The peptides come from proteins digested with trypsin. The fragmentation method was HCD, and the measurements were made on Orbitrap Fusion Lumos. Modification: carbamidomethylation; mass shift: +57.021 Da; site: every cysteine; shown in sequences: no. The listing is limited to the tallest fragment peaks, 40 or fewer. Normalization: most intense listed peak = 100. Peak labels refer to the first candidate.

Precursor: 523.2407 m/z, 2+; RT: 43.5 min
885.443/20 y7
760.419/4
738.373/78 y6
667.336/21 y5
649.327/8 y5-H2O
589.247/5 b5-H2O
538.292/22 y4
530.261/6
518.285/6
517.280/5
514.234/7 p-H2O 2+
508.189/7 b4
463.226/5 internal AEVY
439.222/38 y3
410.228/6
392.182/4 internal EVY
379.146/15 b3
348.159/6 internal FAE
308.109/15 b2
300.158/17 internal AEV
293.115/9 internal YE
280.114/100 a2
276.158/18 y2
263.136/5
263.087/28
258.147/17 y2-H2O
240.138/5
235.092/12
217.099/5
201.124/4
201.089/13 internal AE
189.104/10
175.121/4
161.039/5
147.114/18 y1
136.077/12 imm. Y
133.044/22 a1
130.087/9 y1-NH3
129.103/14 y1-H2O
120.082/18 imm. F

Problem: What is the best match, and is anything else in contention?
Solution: CFAEVYEK - secure, 99%